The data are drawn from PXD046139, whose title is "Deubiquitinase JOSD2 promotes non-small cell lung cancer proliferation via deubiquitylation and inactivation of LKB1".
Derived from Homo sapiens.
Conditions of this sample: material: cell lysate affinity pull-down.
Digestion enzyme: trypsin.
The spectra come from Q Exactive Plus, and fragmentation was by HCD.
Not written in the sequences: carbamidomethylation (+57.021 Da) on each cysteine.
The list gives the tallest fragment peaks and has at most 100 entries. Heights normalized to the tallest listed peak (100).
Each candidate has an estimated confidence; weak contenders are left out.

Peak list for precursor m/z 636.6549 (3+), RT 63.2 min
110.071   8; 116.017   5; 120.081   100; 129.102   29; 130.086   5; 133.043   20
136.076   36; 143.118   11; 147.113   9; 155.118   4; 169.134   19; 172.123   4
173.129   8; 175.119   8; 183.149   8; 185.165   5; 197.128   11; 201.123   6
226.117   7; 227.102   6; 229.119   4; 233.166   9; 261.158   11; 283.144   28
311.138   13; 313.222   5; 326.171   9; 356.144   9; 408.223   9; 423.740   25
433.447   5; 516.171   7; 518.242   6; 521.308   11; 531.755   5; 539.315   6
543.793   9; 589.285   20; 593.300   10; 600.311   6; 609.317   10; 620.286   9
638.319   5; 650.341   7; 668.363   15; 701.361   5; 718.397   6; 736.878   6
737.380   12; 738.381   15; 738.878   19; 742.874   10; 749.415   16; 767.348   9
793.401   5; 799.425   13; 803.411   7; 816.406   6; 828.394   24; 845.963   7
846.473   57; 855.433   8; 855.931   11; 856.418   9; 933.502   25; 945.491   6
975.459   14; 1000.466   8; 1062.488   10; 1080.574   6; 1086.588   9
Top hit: KLAPEECFSPLDLFNK
How sure: secure
PTMs: only the fixed ones
Elemental formula: C87H134N20O26S
Matched intensity: 51%
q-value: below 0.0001
Protein match: RNA/RNP complex-1-interacting phosphatase (DUSP11, O75319)
Organism: Homo sapiens
Observed mass: 1906.943 Da
Stretches of unproven order: K1-A3, P4-E5, L11-D12
Assigned peaks:
imm. F	120.081
y7	846.473
y1-18	129.102
y7^2	423.740
y8	933.502
b7	828.394
imm. C(cam)	133.043
y6	749.415
b6	668.363
b8	975.459
b4-17^2	197.128
y4	521.308
y2	261.158
b9	1062.488
b6-17^2	326.171
y1	147.113
y3	408.223
internal PEE	356.144
internal PE	227.102
y9	1080.574
b5	539.315
internal LD-28	201.123
b3	313.222
y1-17	130.086
b9^2	531.755
internal LD	229.119